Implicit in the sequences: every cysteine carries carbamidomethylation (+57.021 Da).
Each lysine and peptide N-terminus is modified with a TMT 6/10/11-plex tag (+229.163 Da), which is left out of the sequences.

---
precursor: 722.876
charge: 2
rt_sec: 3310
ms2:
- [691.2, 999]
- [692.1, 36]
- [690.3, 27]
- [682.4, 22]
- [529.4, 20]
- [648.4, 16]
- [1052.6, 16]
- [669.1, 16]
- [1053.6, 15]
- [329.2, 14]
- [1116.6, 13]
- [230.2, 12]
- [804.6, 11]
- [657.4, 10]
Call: VAEQFTAM(ox)FR (confidence 0.90)
PTMs: oxidation on M8
Elemental formula: C62[13C]4H102N15[15N]O18S
Theoretical neutral mass: 1443.7383 Da
Explained intensity: 2%
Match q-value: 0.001
Measured neutral mass: 1443.737 Da
Stretches of unproven order: V1-E3, F5-R10
Annotated peaks:
529.4  b(3)
657.4  b(4)

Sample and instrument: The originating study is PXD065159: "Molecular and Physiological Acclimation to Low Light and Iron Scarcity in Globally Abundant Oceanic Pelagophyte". Organism of origin: Pelagomonas calceolata. The study examines how the marine pelagophyte Pelagomonas calceolata acclimates to combined iron and light limitation. Cultures grown at high or low light and iron replete, deplete, or iron-resupplied were sampled at day and night for TMT-labelled proteomics, pooled into five TMT 10-plex sets with internal reference channels and fractionated by high-pH chromatography. Sample conditions: strain: CCMP1756; material: cells; medium: Aquil synthetic seawater; mixed conditions: iron replete, deplete and resupply at high and low light, day and night, plus pooled reference; fraction: 3. The sample was digested using trypsin. These are CID spectra acquired on LTQ Orbitrap Velos. Fragment tolerance: 0.5 m/z.